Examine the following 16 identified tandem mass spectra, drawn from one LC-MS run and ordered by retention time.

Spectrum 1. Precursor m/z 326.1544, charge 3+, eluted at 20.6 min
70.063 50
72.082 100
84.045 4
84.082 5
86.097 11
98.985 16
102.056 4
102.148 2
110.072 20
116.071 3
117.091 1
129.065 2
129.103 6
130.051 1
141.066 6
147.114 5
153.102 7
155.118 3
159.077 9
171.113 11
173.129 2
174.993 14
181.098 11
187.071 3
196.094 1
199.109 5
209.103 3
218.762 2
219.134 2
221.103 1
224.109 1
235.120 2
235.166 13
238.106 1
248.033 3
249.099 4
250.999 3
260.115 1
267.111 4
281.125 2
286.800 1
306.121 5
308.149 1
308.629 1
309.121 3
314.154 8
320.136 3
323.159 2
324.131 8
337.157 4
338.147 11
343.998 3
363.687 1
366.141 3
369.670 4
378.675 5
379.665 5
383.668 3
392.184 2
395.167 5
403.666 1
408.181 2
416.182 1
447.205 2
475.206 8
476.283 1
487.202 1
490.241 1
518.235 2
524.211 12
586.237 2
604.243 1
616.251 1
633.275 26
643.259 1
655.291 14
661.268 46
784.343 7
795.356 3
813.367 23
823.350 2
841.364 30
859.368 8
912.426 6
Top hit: GEHAEHPTV
Probability: 0.99
What each peak is: 72.082 is immonium V | 84.045 is immonium E-H2O | 102.056 is immonium E | 110.072 is immonium H | 159.077 is a2 | 171.113 is int. PT-CO | 181.098 is int. PT-H2O | 187.071 is b2 | 199.109 is int. PT | 209.103 is int. HA | 219.134 is y2 | 235.120 is int. HP | 249.099 is int. EH-H2O | 267.111 is int. EH | 306.121 is b3-H2O | 320.136 is int. EHA-H2O | 324.131 is b3 | 338.147 is int. EHA | 379.665 is b7(2+) | 395.167 is b4 | 475.206 is int. HAEH | 524.211 is b5 | 633.275 is a6 | 643.259 is b6-H2O | 661.268 is b6 | 841.364 is b8-H2O | 859.368 is b8

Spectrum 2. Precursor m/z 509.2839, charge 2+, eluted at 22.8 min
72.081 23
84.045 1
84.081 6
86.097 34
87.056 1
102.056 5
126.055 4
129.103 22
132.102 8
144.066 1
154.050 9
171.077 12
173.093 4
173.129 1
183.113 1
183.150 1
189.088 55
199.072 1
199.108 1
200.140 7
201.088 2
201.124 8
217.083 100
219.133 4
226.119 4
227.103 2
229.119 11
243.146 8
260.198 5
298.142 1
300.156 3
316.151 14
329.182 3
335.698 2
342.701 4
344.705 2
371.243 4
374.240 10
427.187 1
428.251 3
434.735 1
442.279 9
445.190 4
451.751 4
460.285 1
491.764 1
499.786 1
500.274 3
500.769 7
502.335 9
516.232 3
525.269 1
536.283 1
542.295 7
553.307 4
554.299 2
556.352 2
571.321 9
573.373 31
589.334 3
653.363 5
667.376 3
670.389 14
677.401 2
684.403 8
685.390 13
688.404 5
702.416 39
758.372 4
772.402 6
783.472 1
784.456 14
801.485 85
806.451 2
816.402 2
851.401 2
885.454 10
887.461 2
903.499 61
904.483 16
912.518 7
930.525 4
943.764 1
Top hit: SEVEAKNKI
Probability: 0.99
What each peak is: 72.081 is immonium V | 84.045 is immonium E-H2O | 84.081 is immonium K-NH3 | 86.097 is immonium L/I | 87.056 is immonium N | 102.056 is immonium E | 132.102 is y1 | 173.093 is int. EA-CO | 189.088 is a2 | 199.072 is b2-H2O | 200.140 is int. AK | 201.088 is int. EA | 201.124 is int. EV-CO | 217.083 is b2 | 229.119 is int. EV | 243.146 is int. KN | 260.198 is y2 | 298.142 is b3-H2O | 300.156 is int. VEA | 316.151 is b3 | 329.182 is int. EAK | 371.243 is int. KNK | 374.240 is y3 | 427.187 is b4-H2O | 428.251 is int. VEAK | 434.735 is b8-H2O(2+) | 442.279 is int. AKNK | 445.190 is b4 | 500.274 is precursor-H2O(2+) | 500.769 is precursor-NH3(2+) | 502.335 is y4 | 516.232 is b5 | 556.352 is y5-NH3 | 573.373 is y5 | 684.403 is y6-H2O | 685.390 is y6-NH3 | 702.416 is y6 | 758.372 is b7 | 783.472 is y7-H2O | 784.456 is y7-NH3 | 801.485 is y7 | 912.518 is y8-H2O | 930.525 is y8

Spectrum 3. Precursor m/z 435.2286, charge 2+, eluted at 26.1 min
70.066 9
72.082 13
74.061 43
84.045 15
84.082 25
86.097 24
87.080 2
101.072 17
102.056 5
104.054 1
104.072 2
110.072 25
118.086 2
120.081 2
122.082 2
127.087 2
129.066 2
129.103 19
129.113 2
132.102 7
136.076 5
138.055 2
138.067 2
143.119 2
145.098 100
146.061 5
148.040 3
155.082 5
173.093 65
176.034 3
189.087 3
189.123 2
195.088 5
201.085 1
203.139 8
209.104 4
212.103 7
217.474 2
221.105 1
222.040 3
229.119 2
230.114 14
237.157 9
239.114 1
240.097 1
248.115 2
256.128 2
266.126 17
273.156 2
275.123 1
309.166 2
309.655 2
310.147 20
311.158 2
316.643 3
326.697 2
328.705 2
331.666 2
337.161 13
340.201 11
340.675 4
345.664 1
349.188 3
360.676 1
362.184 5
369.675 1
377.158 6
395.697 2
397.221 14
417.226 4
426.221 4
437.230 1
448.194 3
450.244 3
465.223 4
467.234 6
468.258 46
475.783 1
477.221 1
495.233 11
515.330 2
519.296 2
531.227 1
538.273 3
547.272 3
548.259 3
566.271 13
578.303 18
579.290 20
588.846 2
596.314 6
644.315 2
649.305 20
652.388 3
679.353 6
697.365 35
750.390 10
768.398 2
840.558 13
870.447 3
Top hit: TATQAGHAL
Probability: 0.99
What each peak is: 74.061 is a1 | 84.045 is immonium Q-NH3 | 86.097 is immonium L/I | 101.072 is immonium Q | 110.072 is immonium H | 129.066 is int. AG | 132.102 is y1 | 145.098 is a2 | 155.082 is b2-H2O | 173.093 is b2 | 195.088 is int. GH | 203.139 is y2 | 209.104 is int. HA | 212.103 is int. TQ-H2O | 230.114 is int. TQ | 256.128 is b3-H2O | 266.126 is int. AGH | 337.161 is int. AGHA | 340.201 is y3 | 340.675 is y7-NH3(2+) | 349.188 is y7(2+) | 360.676 is b8-H2O(2+) | 397.221 is y4 | 426.221 is precursor-H2O(2+) | 468.258 is y5 | 579.290 is y6-NH3 | 596.314 is y6 | 649.305 is b7-H2O | 679.353 is y7-H2O | 697.365 is y7 | 750.390 is y8-H2O | 768.398 is y8

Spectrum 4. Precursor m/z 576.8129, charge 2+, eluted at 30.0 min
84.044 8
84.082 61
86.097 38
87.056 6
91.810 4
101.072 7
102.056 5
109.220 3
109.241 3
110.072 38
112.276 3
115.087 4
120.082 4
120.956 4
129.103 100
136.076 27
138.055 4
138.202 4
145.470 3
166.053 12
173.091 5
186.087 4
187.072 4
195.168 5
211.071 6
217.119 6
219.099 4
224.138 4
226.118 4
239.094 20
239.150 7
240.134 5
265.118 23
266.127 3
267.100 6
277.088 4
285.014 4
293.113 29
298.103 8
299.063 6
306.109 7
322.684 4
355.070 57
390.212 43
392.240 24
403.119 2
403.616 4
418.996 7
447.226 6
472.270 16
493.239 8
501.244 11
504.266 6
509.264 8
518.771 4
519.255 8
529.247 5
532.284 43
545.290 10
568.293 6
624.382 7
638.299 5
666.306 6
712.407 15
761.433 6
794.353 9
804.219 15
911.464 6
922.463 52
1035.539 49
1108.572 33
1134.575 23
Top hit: YEVHHQKLV
Probability: 0.99
What each peak is: 84.044 is immonium E-H2O | 84.082 is immonium K-NH3 | 86.097 is immonium L/I | 101.072 is immonium Q | 102.056 is immonium E | 110.072 is immonium H | 136.076 is immonium Y | 265.118 is a2 | 293.113 is b2 | 501.244 is a4 | 509.264 is b8-H2O(2+) | 529.247 is b4 | 568.293 is precursor-NH3(2+) | 624.382 is y5 | 666.306 is b5 | 761.433 is y6 | 794.353 is b6 | 922.463 is b7 | 1035.539 is b8

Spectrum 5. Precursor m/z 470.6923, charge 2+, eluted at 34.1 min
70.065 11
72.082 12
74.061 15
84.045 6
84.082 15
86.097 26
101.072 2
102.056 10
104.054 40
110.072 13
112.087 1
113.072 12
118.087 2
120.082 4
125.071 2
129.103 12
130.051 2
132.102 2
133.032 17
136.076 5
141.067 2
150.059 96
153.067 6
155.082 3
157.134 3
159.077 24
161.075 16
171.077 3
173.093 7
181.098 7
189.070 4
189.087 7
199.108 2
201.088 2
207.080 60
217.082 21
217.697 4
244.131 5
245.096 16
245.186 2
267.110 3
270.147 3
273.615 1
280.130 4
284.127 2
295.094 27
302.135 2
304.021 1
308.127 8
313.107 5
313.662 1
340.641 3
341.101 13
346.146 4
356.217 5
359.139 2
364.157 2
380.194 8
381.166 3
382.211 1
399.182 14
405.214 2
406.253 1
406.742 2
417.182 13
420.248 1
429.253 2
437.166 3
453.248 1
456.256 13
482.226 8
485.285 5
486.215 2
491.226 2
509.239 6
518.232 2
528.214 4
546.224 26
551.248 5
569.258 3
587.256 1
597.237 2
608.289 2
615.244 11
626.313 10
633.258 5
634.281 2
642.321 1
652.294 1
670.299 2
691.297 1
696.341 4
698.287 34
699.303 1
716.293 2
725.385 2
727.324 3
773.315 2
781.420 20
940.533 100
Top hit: M(+15.99)PTAESTGM
Probability: 0.99
What each peak is: 70.065 is immonium P | 74.061 is immonium T | 84.045 is immonium E-H2O | 102.056 is immonium E | 104.054 is immonium M | 150.059 is y1 | 181.098 is b2-CH4SO | 189.070 is y2-H2O | 207.080 is y2 | 245.096 is b2 | 270.147 is int. PTA | 284.127 is int. TAE-H2O | 302.135 is int. TAE | 308.127 is y3 | 346.146 is b3 | 417.182 is b4 | 482.226 is b5-CH4SO | 518.232 is a5 | 528.214 is b5-H2O | 546.224 is b5 | 569.258 is b6-CH4SO | 615.244 is b6-H2O | 633.258 is b6 | 716.293 is b7-H2O | 727.324 is b8-CH4SO | 773.315 is b8-H2O

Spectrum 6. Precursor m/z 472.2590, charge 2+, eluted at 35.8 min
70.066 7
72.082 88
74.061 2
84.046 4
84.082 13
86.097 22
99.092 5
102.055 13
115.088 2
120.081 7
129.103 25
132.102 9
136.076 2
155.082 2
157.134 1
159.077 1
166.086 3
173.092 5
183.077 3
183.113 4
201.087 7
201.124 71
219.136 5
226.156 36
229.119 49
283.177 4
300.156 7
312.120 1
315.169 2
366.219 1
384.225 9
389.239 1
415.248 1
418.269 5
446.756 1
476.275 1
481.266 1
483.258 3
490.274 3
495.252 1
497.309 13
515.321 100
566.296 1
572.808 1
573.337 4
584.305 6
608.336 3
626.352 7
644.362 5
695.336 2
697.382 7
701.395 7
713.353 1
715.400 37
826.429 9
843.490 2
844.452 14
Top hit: VEAEPKGTI
Probability: 0.99
What each peak is: 70.066 is immonium P | 72.082 is immonium V | 74.061 is immonium T | 84.046 is immonium E-H2O | 84.082 is immonium K-NH3 | 86.097 is immonium L/I | 102.055 is immonium E | 132.102 is y1 | 159.077 is int. GT | 173.092 is int. EA-CO | 183.077 is int. EA-H2O | 201.087 is int. EA | 201.124 is a2 | 226.156 is int. PK | 229.119 is b2 | 283.177 is int. PKG | 300.156 is b3 | 384.225 is int. PKGT | 418.269 is y4 | 497.309 is y5-H2O | 515.321 is y5 | 626.352 is y6-H2O | 644.362 is y6 | 697.382 is y7-H2O | 715.400 is y7 | 826.429 is y8-H2O | 844.452 is y8

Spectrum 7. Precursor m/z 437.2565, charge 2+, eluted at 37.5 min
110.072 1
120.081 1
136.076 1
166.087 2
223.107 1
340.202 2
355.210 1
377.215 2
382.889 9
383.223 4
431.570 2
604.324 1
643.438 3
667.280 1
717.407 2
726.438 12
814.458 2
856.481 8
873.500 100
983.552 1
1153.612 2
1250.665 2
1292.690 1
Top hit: RLGPRAGF
Probability: 0.90
What each peak is: 120.081 is immonium F | 166.087 is y1 | 223.107 is y2 | 604.324 is y6 | 717.407 is y7 | 873.500 is precursor

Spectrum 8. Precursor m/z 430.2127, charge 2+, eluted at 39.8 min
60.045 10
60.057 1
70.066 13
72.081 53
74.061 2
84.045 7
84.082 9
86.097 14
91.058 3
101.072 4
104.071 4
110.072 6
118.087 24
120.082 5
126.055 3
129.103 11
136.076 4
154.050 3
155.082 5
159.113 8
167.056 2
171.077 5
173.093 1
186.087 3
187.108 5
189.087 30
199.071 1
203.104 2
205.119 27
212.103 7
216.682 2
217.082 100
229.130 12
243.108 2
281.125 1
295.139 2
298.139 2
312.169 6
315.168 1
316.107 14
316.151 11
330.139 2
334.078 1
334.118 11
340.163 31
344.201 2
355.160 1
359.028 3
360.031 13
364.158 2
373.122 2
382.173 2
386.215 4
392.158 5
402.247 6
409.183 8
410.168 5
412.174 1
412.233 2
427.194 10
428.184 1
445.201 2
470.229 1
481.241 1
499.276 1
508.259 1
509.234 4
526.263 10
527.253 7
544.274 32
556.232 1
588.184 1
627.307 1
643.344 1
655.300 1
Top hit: SEVPGGQSV
Probability: 0.99
What each peak is: 60.045 is a1 | 70.066 is immonium P | 72.081 is immonium V | 84.045 is immonium E-H2O | 101.072 is immonium Q | 118.087 is y1 | 155.082 is int. PG | 186.087 is int. GQ | 187.108 is y2-H2O | 189.087 is a2 | 199.071 is b2-H2O | 205.119 is y2 | 212.103 is int. PGG | 217.082 is b2 | 243.108 is int. GGQ | 298.139 is b3-H2O | 315.168 is y3-H2O | 316.151 is b3 | 330.139 is int. GGQS | 340.163 is int. PGGQ | 427.194 is int. PGGQS | 470.229 is b5 | 509.234 is b6-H2O | 526.263 is y6-H2O | 527.253 is b6 | 544.274 is y6 | 627.307 is a7 | 643.344 is y7 | 655.300 is b7

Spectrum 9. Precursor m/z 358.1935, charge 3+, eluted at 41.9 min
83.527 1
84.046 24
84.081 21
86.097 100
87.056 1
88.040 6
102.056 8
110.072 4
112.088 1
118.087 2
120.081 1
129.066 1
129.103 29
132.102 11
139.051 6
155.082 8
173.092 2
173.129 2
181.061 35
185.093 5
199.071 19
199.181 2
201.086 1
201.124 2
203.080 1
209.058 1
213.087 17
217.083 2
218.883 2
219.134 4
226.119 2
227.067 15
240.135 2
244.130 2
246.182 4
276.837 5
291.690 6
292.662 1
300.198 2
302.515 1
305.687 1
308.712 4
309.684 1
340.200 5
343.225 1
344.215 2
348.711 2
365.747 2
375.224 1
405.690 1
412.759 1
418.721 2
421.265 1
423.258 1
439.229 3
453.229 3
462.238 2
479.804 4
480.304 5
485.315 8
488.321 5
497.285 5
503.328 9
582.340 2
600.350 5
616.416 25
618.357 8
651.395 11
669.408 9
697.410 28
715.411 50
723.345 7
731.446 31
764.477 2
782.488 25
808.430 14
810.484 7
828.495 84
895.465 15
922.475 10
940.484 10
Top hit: EDPDKRISI
Probability: 0.99
What each peak is: 84.046 is immonium E-H2O | 84.081 is immonium K-NH3 | 86.097 is immonium L/I | 88.040 is immonium D | 102.056 is a1 | 112.088 is immonium R-NH3 | 132.102 is y1 | 185.093 is int. DP-CO | 201.124 is y2-H2O | 213.087 is int. DP | 217.083 is a2 | 219.134 is y2 | 227.067 is b2-H2O | 244.130 is int. DK | 276.837 is y7(3+) | 300.198 is y5-NH3(2+) | 308.712 is y5(2+) | 418.721 is b7-H2O(2+) | 462.238 is b8-H2O(2+) | 488.321 is y4 | 497.285 is int. PDKR | 616.416 is y5 | 723.345 is b6-H2O | 731.446 is y6 | 810.484 is y7-H2O | 828.495 is y7

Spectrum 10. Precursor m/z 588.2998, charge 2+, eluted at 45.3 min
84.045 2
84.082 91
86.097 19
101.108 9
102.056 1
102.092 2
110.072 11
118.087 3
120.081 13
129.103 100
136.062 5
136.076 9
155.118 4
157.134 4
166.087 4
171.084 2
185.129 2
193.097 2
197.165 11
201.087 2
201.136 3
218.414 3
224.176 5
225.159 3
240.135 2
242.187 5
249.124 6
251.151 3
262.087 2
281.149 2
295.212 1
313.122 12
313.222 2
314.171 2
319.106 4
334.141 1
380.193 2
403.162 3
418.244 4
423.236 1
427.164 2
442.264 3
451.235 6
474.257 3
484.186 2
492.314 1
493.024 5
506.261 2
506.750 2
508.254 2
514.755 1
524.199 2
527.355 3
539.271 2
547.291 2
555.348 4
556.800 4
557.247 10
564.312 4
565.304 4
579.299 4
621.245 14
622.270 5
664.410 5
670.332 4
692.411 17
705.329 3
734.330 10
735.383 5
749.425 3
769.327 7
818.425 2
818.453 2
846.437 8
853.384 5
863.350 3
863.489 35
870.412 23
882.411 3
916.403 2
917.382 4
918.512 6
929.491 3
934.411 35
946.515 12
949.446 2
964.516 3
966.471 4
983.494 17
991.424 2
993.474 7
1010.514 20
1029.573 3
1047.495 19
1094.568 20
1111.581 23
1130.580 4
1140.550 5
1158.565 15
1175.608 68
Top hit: KLAELHGNM(+15.99)F
Probability: 0.99
What each peak is: 84.045 is immonium E-H2O | 84.082 is immonium K-NH3 | 86.097 is immonium L/I | 101.108 is a1 | 102.056 is immonium E | 110.072 is immonium H | 120.081 is immonium F | 166.087 is y1 | 224.176 is b2-H2O | 225.159 is b2-NH3 | 242.187 is b2 | 249.124 is y2-CH4SO | 295.212 is b3-H2O | 313.122 is y2 | 313.222 is b3 | 314.171 is int. LAE | 319.106 is int. GNM(+15.99) | 380.193 is int. ELH | 423.236 is b8-H2O(2+) | 427.164 is y3 | 442.264 is b4 | 484.186 is y4 | 527.355 is a5 | 555.348 is b5 | 557.247 is y5-CH4SO | 579.299 is precursor-H2O(2+) | 621.245 is y5 | 664.410 is a6 | 670.332 is y6-CH4SO | 692.411 is b6 | 734.330 is y6 | 749.425 is b7 | 846.437 is b8-NH3 | 870.412 is y8-CH4SO | 916.403 is y8-H2O | 917.382 is y8-NH3 | 934.411 is y8 | 946.515 is b9-CH4SO | 983.494 is y9-CH4SO | 993.474 is b9-NH3 | 1010.514 is b9 | 1047.495 is y9

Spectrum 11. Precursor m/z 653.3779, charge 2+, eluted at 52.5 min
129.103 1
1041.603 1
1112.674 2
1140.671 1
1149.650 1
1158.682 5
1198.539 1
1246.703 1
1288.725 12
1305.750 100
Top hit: RIMEKIRNVF
Probability: 0.90
What each peak is: 1041.603 is b8 | 1112.674 is a9 | 1140.671 is b9 | 1149.650 is y9 | 1305.750 is precursor

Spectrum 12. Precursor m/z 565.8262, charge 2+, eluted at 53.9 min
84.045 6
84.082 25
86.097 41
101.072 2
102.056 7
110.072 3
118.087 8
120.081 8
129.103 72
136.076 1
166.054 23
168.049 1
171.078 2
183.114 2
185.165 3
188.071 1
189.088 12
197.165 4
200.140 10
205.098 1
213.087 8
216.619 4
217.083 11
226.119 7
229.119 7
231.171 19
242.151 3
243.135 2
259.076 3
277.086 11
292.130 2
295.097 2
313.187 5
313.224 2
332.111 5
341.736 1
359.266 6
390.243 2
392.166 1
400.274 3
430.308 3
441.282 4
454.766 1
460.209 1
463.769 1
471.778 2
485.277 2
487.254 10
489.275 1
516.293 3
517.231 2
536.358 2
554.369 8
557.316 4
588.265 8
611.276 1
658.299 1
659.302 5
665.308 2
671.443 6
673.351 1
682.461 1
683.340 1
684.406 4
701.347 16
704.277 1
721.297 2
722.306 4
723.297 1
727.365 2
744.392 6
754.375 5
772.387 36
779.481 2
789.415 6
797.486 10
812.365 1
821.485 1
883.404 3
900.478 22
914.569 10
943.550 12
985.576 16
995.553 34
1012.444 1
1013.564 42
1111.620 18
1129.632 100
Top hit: SEDKGALAKLV
Probability: 0.99
What each peak is: 84.045 is immonium E-H2O | 84.082 is immonium K-NH3 | 86.097 is immonium L/I | 102.056 is immonium E | 118.087 is y1 | 189.088 is a2 | 217.083 is b2 | 231.171 is y2 | 242.151 is int. GAL | 313.187 is int. GALA | 313.224 is int. LAK | 332.111 is b3 | 359.266 is y3 | 400.274 is y8(2+) | 430.308 is y4 | 460.209 is b4 | 517.231 is b5 | 557.316 is precursor-NH3(2+) | 588.265 is b6 | 671.443 is y7 | 673.351 is a7 | 683.340 is b7-H2O | 701.347 is b7 | 744.392 is a8 | 754.375 is b8-H2O | 772.387 is b8 | 900.478 is b9 | 914.569 is y9 | 985.576 is a10 | 995.553 is b10-H2O | 1013.564 is b10

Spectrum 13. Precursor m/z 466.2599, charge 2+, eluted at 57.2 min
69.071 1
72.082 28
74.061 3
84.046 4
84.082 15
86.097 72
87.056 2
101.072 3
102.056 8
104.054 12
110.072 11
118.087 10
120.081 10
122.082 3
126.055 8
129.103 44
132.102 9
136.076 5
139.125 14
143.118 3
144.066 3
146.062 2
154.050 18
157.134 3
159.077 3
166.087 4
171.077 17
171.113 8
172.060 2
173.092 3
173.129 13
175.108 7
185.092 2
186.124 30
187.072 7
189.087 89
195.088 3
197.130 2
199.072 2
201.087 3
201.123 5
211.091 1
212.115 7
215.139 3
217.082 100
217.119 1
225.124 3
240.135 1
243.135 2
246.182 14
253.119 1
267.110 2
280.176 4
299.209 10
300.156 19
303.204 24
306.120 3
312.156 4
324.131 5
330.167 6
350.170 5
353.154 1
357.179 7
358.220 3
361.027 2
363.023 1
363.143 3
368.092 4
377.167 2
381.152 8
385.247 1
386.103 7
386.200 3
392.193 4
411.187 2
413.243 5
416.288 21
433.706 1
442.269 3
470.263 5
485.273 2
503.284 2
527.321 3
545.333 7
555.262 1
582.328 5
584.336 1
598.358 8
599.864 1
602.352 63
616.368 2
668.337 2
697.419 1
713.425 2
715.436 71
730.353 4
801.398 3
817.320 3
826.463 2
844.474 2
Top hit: SELGELGKV
Probability: 0.99
What each peak is: 72.082 is immonium V | 84.046 is immonium E-H2O | 84.082 is immonium K-NH3 | 86.097 is immonium L/I | 102.056 is immonium E | 118.087 is y1 | 143.118 is int. LG-CO | 159.077 is int. GE-CO | 171.113 is int. LG | 186.124 is int. GK | 187.072 is int. GE | 189.087 is a2 | 199.072 is b2-H2O | 215.139 is int. EL-CO | 217.082 is b2 | 225.124 is int. EL-H2O | 243.135 is int. EL | 246.182 is y2 | 299.209 is int. LGK | 300.156 is int. ELG | 303.204 is y3 | 312.156 is b3-H2O | 330.167 is b3 | 357.179 is int. GELG | 358.220 is y7(2+) | 413.243 is int. LGEL | 416.288 is y4 | 527.321 is y5-H2O | 545.333 is y5 | 602.352 is y6 | 715.436 is y7 | 826.463 is y8-H2O | 844.474 is y8

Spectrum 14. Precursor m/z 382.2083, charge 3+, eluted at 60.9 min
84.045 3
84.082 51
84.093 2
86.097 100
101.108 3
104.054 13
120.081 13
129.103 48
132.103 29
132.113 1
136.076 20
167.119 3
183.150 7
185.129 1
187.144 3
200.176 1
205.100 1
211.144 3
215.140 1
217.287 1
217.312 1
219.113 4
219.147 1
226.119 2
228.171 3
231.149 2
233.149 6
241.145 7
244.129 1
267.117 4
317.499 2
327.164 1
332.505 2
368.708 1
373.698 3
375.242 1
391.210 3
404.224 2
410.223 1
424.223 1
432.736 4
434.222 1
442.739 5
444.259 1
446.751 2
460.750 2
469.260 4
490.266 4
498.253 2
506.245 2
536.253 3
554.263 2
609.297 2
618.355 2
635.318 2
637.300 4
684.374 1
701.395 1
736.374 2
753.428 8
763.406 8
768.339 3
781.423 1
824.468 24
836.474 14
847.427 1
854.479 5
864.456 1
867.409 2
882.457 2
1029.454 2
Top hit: KVFDKYMTI
Probability: 0.99
What each peak is: 84.082 is immonium K-NH3 | 86.097 is immonium L/I | 101.108 is a1 | 104.054 is immonium M | 120.081 is immonium F | 132.103 is y1 | 136.076 is immonium Y | 200.176 is a2 | 211.144 is b2-NH3 | 215.140 is y2-H2O | 228.171 is b2 | 233.149 is y2 | 244.129 is int. DK | 375.242 is b3 | 391.210 is b6(2+) | 490.266 is b4 | 498.253 is b8-H2O(2+) | 554.263 is int. FDKY | 618.355 is b5 | 753.428 is a6 | 763.406 is b6-H2O | 781.423 is b6

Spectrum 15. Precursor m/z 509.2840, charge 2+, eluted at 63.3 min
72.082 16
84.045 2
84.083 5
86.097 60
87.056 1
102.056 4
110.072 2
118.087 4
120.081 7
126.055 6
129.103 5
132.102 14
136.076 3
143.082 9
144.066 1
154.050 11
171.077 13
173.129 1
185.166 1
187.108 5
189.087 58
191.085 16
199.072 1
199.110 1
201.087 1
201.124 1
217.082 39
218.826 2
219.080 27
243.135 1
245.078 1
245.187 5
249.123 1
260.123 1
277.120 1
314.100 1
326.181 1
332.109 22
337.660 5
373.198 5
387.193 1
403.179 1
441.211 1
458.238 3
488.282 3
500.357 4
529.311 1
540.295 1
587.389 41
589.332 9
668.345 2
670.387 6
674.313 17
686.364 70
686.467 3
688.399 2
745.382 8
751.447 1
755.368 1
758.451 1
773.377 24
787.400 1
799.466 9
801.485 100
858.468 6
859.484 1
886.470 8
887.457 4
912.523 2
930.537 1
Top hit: SEDVSRVLI
Probability: 0.99
What each peak is: 72.082 is immonium V | 84.045 is immonium E-H2O | 86.097 is immonium L/I | 102.056 is immonium E | 132.102 is y1 | 187.108 is int. VS | 189.087 is a2 | 199.072 is b2-H2O | 217.082 is b2 | 245.078 is int. ED | 245.187 is y2 | 314.100 is b3-H2O | 332.109 is b3 | 337.660 is b6(2+) | 387.193 is b7(2+) | 458.238 is int. DVSR | 500.357 is y4 | 587.389 is y5 | 674.313 is b6 | 745.382 is a7 | 755.368 is b7-H2O | 773.377 is b7 | 801.485 is y7 | 858.468 is a8 | 886.470 is b8 | 912.523 is y8-H2O | 930.537 is y8

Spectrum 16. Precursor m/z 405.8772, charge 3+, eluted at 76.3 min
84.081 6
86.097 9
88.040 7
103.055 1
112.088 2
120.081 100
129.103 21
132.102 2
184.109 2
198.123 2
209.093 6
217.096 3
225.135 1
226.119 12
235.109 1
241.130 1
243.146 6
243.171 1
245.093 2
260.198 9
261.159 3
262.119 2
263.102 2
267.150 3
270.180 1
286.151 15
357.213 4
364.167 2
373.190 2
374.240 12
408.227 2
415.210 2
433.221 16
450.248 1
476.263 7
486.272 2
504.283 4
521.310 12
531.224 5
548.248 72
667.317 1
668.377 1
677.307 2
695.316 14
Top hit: REFDFFNKI
Probability: 0.99
What each peak is: 84.081 is immonium K-NH3 | 86.097 is immonium L/I | 88.040 is immonium D | 112.088 is immonium R-NH3 | 120.081 is immonium F | 132.102 is y1 | 235.109 is int. FD-CO | 243.146 is int. NK | 243.171 is y2-NH3 | 260.198 is y2 | 261.159 is y4(2+) | 262.119 is int. FN | 263.102 is int. FD | 286.151 is b2 | 357.213 is y3-NH3 | 374.240 is y3 | 415.210 is b3-H2O | 433.221 is b3 | 504.283 is y4-NH3 | 521.310 is y4 | 531.224 is b4-NH3 | 548.248 is b4 | 667.317 is a5 | 668.377 is y5 | 677.307 is b5-H2O | 695.316 is b5

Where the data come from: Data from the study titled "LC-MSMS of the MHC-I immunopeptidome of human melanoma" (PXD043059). The sample was taken from Homo sapiens. Conditions of this sample: extract: MHC class I immunoprecipitated peptides. The peptides went into the measurement without being digested by a protease. Source instrument: orbitrap.